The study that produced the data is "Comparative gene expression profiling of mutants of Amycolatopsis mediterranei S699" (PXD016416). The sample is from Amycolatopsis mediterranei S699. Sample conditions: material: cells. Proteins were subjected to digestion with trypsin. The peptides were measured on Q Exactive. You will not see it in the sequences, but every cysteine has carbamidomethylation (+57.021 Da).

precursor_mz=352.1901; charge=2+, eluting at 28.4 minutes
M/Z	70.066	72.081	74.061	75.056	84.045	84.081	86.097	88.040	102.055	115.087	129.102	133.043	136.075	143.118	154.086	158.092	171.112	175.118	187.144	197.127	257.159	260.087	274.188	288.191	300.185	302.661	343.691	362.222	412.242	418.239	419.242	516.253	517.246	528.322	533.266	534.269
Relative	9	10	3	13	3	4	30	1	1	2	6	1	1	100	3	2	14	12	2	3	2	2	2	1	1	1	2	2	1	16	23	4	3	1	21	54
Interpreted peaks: y1 = 175.12, y2 = 274.19, y4 = 418.24, y5 = 533.27, b2 = 171.11, y1-17 = 158.09, y2-17 = 257.16, a2 = 143.12, int DGS = 260.09, Imm-V = 72.08, Imm-L/I = 86.10, Imm-D = 88.04
Putative peptide: GIDGSVR 95%
PTMs: none
Precursor mass error: -0.6 ppm
Cleavages seen: 4 of 6
Taxon: Amycolatopsis mediterranei
Observed mass: 702.366 Da
Residues whose order the peaks leave open: G1-I2, G4-S5